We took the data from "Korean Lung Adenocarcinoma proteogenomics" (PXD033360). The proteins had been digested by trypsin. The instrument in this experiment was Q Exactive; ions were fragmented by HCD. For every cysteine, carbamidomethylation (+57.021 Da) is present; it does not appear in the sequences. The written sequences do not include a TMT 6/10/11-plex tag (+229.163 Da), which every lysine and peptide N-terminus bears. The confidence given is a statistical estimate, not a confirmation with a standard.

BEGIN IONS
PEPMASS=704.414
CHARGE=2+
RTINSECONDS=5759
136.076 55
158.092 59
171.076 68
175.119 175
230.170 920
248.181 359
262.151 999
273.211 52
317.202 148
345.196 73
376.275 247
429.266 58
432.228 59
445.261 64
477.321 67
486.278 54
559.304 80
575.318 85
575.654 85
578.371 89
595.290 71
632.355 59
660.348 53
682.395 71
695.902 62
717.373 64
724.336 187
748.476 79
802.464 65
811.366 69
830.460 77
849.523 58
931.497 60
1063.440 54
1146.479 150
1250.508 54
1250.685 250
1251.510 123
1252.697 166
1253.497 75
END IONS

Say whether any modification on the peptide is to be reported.
No, there is none to report.

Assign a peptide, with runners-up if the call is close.
SQNTGLTTK 99%

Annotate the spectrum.
y1: 376.28
y2: 477.32
y3: 578.37
y5: 748.48
y6: 849.52
b1: 317.20
b2: 445.26
b3: 559.30
b4: 660.35
b5: 717.37
b6: 830.46
b7: 931.50
a4: 632.36
a6: 802.46
precursor-NH3++: 695.90
intact tag: 230.17